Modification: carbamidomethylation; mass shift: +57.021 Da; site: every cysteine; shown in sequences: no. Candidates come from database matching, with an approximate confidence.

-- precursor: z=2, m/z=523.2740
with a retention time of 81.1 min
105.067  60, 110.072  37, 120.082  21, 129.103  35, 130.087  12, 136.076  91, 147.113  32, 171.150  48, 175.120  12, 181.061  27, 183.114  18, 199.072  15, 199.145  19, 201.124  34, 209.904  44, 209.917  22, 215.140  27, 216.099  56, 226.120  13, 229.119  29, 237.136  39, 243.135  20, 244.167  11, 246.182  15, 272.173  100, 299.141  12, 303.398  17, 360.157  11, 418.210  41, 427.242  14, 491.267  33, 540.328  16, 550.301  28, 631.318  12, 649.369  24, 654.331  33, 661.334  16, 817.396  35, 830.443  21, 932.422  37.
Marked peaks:
| m/z | ion |
|---|---|
| 110.072 | immonium H |
| 136.076 | immonium Y |
| 199.072 | b2-NH3 |
| 216.099 | b2 |
| 418.210 | y3 |
| 830.443 | y7 |
Match: SQAELVHVY (very weak); LETAPFDPR (very weak)
Another sequence also explains some of the peaks.

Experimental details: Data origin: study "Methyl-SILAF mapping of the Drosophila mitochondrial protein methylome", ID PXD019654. Organism of origin: Drosophila melanogaster. Digestion of the proteins employed trypsin. For these spectra the fragmentation method was HCD.